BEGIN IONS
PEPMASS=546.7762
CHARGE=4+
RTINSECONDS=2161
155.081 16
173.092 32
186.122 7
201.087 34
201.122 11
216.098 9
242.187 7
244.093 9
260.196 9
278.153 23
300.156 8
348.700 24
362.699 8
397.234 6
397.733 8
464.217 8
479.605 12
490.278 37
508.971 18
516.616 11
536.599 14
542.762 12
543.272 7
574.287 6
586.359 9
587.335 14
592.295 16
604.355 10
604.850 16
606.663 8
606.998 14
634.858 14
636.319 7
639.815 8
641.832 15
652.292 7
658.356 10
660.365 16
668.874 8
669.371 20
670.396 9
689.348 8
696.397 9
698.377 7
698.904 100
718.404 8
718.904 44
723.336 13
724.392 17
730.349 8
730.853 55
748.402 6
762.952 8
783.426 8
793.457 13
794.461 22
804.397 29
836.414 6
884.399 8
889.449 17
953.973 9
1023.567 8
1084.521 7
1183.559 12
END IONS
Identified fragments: [(278.153, "y2"), (464.217, "y4"), (730.853, "y13++"), (490.278, "b4"), (587.335, "b5"), (724.392, "b6"), (362.699, "b6++"), (804.397, "b14++"), (536.599, "b14+++"), (574.287, "b15+++"), (889.449, "b16++"), (953.973, "b17++"), (636.319, "b17+++"), (696.397, "a6"), (300.156, "int. GEI")]
Rank 1: SRVFPHPNRMQAGEIGEMK
Confidence: 90%
Alternatives: n/a
Calculated mass: 2183.0728 Da; Precursor neutral mass: 2183.076 Da; Residues the ladder does not order: S1-F4, P7-E14, M18-K19

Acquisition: The sample analysed here came from Mus musculus. Sample details: strain: NRAS-mutated mouse melanoma cells; material: cultured melanoma cells; medium: HAM F-12 with 10% fetal bovine serum; extract: anti-ARAF immunoprecipitation, on-bead tryptic digest. The protease here was trypsin. Instrument: Q Exactive HF-X, HCD.